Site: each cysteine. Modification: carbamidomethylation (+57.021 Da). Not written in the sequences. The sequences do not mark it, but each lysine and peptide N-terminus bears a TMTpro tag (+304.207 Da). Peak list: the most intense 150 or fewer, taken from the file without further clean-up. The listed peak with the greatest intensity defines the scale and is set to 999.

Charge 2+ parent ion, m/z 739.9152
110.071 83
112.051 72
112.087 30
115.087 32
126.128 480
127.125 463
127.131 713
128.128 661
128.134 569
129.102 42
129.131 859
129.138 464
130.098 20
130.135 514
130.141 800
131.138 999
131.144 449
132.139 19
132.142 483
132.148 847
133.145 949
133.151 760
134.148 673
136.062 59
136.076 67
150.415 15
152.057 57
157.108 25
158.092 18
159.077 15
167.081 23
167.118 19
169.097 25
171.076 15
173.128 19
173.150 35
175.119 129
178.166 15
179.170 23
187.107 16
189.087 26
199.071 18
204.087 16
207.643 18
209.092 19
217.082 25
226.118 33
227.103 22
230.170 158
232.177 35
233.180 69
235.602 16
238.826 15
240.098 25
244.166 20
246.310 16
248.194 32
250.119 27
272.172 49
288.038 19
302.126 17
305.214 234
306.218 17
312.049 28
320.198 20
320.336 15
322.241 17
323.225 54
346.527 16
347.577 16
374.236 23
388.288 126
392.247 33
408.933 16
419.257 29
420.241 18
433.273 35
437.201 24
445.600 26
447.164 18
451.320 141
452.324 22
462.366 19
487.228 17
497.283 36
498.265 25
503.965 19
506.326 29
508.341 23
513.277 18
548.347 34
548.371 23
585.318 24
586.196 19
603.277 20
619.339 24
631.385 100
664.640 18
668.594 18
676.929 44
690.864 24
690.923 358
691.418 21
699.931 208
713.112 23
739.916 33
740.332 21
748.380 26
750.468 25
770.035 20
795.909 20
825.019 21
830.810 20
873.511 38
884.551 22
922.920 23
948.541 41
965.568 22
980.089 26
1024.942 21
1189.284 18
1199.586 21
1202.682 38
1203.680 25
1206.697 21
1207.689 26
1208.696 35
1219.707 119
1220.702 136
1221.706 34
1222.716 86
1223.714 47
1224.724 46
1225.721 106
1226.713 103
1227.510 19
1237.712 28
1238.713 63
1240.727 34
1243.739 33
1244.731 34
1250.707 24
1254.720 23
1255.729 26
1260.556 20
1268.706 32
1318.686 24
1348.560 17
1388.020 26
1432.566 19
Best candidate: SRT(+79.97)LEGK
Certainty: 0.99
PTMs: phosphorylation on T3; Mass error: +0.5 ppm; Share of listed intensity explained: 74%; Bonds covered: 5 of 6; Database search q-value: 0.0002; Taxon: Homo sapiens
Annotation:
112.09 imm. R-NH3
126.13 reporter ion
127.13 reporter ion
127.13 reporter ion
128.13 reporter ion
128.13 reporter ion
129.13 reporter ion
129.14 reporter ion
130.14 reporter ion
130.14 reporter ion
131.14 reporter ion
131.14 reporter ion
132.14 reporter ion
132.14 reporter ion
132.15 reporter ion
133.15 reporter ion
133.15 reporter ion
134.15 reporter ion
305.21 cleaved tag
306.22 cleaved tag M+1
392.25 b1
451.32 y1
452.32 y1 M+1
508.34 y2
548.35 b2
631.39 b3-H3PO4
690.92 prec-H3PO4 2+
739.92 prec 2+
750.47 y4
873.51 b5-H3PO4

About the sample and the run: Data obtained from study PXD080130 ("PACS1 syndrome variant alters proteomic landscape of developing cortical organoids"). The sample is from Homo sapiens. Proteins were cut into peptides with trypsin. Fragment spectra were generated by HCD and measured on Orbitrap Fusion Lumos.